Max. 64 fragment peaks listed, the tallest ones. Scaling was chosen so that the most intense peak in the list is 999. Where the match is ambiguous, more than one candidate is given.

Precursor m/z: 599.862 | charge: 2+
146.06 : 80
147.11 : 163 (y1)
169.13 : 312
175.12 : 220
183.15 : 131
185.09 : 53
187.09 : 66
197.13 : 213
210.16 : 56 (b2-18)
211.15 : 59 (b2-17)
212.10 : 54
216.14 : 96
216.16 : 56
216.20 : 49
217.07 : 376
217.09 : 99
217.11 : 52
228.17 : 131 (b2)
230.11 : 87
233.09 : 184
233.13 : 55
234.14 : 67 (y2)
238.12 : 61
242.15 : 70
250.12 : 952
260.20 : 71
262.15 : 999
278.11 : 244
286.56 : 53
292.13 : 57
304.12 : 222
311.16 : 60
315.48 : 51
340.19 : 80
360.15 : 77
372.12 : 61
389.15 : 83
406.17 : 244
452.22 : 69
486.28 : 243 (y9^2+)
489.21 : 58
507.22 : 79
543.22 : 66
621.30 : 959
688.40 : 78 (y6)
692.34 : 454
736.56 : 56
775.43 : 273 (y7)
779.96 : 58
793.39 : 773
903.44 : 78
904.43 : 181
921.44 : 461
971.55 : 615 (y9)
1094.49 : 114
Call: KVPVSVNLQSK [almost certain]
Modifications: none
Chemical formula: C53H95N15O16
Share of listed intensity explained: 16%
Bond coverage: 5 of 10
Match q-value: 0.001
Order not shown by the fragments: K1-V2, P3-V4, V6-Q9
Probably co-isolated: NYQTAPFDSR, 2+, precursor 599.78. Ions: 175.12 is y1, 262.15 is y2, 278.11 is b2, 406.17 is b3, 507.22 is b4, 621.30 is y5, 692.34 is y6, 793.39 is y7, 921.44 is y8

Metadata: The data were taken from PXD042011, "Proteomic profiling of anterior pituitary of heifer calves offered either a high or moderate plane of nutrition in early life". The analysed material came from Bos taurus. Conditions of this sample: material: anterior pituitary; treatment: high plane of nutrition; time: 21 weeks of age. The sample was digested using trypsin. Which instrument and fragmentation? Q Exactive HF and HCD.